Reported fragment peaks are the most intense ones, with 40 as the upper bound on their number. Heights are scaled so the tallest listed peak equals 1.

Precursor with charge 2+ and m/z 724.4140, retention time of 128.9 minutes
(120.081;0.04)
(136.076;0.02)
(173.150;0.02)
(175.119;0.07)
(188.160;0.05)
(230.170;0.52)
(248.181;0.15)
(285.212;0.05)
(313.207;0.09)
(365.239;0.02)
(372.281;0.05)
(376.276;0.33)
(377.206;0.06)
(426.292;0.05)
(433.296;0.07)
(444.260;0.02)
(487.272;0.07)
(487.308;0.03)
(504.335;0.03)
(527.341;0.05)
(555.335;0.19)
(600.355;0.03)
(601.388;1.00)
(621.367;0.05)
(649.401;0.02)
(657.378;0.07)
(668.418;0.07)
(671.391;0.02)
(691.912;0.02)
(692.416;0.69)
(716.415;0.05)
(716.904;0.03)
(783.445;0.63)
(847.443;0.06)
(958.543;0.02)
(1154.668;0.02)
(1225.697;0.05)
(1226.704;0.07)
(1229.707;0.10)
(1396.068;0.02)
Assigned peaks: y_1 +K[TMT6plex] = 376.276 | y_2 +Q = 504.335 | y_3 +P = 601.388 | y_4 +D = 716.415 | y_6 +EI = 958.543 | b_1 +[TMT6plex]-M[Oxidation] = 377.206 | b_5 = 847.443 | y_2-NH3 = 487.308 | b_2-CH4SO = 426.292 | b_3-CH4SO = 555.335 | b_4-CH4SO = 668.418 | b_5-CH4SO = 783.445 | precursor-CH4SO²⁺ = 692.416 | intact tag = 230.170
Candidate: [TMT6plex]-M[Oxidation]LEIDPQK[TMT6plex]
Estimated probability: 99%
Other candidates: -
Mods: a TMT 6/10/11-plex tag on the N-terminus, oxidation on M1 and a TMT 6/10/11-plex tag on K8; Calculated monoisotopic mass: 1446.8158 Da; Mass error: -1.6 ppm; Share of listed intensity explained: 75%; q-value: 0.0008; Protein: Acetyl-CoA acetyltransferase, mitochondrial (ACAT1, P24752); Species: Homo sapiens; Order not shown by the fragments: E3-I4

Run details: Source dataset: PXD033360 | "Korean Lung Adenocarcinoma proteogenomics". The sample analysed here came from Homo sapiens. Recorded for this sample: material: lung tissue; clinical group: never-smoker lung adenocarcinoma without EGFR or ALK alteration; extract: tryptic peptides, high-pH reversed-phase fraction, global proteome; fraction: 21. The proteins had been digested by trypsin. Fragmentation was carried out by HCD, with Q Exactive as the instrument.